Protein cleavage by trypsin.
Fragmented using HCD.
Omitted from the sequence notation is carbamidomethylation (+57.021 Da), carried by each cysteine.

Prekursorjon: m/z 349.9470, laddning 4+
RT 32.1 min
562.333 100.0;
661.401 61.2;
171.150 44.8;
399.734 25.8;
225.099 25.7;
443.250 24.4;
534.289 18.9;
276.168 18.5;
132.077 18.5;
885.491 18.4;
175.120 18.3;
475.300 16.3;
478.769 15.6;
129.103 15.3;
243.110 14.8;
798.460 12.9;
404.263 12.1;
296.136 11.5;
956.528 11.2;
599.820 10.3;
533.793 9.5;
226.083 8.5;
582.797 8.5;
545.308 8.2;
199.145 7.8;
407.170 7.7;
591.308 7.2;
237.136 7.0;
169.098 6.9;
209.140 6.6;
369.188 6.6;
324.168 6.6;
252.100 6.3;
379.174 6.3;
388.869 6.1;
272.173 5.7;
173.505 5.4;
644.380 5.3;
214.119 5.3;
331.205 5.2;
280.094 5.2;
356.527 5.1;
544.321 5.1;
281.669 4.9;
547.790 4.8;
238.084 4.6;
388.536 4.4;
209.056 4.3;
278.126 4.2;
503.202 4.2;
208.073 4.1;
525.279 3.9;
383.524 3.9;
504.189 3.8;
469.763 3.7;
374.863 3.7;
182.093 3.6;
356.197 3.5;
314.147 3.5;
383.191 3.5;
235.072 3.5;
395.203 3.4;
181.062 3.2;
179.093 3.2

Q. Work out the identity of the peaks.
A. 175.120 y1, 276.168 y2, 404.263 y3, 475.300 y4, 562.333 y5, 281.669 y5^2+, 661.401 y6, 331.205 y6^2+, 798.460 y7, 399.734 y7^2+, 885.491 y8, 443.250 y8^2+, 956.528 y9, 478.769 y9^2+, 599.820 y11^2+, 199.145 b2, 544.321 y5-18, 545.308 y5-17, 644.380 y6-17, 469.763 y9-18^2+, 533.793 y10-18^2+, 534.289 y10-17^2+, 591.308 y11-17^2+, 171.150 a2, 209.140 HV-28 internal, 214.119 VN internal, 225.099 SH internal, 237.136 HV internal, 243.110 NQ internal, 278.126 ASH-18 internal, 296.136 ASH internal, 314.147 NQA internal, 324.168 SHV internal, 395.203 ASHV internal

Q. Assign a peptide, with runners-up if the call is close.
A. VVNQASHVSAKTR 0.99